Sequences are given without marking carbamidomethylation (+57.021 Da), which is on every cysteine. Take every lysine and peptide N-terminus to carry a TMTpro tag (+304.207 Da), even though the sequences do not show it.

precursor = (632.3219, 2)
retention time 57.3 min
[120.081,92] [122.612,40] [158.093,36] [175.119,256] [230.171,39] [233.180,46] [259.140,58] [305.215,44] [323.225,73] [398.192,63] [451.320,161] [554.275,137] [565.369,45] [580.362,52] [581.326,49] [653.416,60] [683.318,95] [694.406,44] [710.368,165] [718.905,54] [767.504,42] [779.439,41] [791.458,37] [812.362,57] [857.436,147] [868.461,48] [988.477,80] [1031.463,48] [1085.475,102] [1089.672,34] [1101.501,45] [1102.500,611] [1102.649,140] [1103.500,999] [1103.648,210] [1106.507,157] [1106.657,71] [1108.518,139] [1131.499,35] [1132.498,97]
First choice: FEEFMTR
Est. probability: 99%
Lower-ranked matches: none
Modifications: only the fixed ones
Molecular formula: C51[13C]7H87N11[15N]2O16S
Calculated monoisotopic mass: 1262.6290 Da
Mass error: +0.2 ppm
Intensity explained: 26%
Protein's organism: Mus musculus
Precursor neutral mass: 1262.629 Da
Order not shown by the fragments: none
Interpreted peaks:
175.119 y1
554.275 y4
683.318 y5
812.362 y6
581.326 b2
710.368 b3
857.436 b4
988.477 b5
158.093 y1-NH3
259.140 y2-NH3
120.081 F immonium
305.215 tag ion

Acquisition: Sample source (organism): Mus musculus. The sample: extract: streptavidin-enriched biotinylated proteins; fraction: fraction 7. Proteins were digested with trypsin. Ion dissociation was performed by HCD.